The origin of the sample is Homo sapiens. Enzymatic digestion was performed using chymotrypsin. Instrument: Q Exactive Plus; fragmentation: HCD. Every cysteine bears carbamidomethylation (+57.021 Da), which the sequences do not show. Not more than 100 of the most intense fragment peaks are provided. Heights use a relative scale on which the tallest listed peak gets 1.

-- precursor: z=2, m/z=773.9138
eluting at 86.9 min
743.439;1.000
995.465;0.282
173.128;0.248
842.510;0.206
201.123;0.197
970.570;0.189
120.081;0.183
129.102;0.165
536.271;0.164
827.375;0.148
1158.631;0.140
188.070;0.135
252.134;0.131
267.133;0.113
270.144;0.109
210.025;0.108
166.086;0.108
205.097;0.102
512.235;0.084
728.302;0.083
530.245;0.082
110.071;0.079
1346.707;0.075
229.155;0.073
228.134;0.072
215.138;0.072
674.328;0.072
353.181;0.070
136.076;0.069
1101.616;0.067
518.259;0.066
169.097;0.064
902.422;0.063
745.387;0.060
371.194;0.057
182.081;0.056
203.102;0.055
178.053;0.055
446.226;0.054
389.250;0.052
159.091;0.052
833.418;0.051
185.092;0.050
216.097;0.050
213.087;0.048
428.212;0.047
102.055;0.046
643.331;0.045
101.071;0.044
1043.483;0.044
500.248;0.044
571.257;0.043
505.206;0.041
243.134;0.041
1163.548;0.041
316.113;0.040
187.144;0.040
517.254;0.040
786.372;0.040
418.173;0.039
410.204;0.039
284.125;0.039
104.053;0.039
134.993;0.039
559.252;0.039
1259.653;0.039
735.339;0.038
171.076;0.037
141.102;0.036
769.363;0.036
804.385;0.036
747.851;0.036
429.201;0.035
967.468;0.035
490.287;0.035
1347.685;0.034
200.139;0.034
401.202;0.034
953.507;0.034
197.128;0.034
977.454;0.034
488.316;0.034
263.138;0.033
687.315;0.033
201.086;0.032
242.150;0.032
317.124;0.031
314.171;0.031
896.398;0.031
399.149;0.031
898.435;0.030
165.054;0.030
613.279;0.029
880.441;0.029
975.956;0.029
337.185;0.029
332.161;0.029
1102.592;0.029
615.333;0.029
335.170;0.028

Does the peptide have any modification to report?
Negative.

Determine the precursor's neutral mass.
Computed: 1545.813 Da. Method: (m/z − 1.00728) × 2.

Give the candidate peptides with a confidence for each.
SLSTGMQVPSAVRTL
Assignment confidence: firm

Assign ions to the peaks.
101.071	imm. Q
104.053	imm. M
173.128	a2
201.123	b2
215.138	y2-H2O
270.144	b3-H2O
371.194	b4-H2O
389.250	y3
418.173	internal TGMQ
428.212	b5-H2O
446.226	b5
488.316	y4
559.252	b6-H2O
687.315	b7-H2O
743.439	y7
786.372	b8-H2O
804.385	b8
842.510	y8
970.570	y9
1101.616	y10
1158.631	y11
1259.653	y12
1346.707	y13

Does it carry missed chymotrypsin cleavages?
Missed cleavage count: 1; located after L2.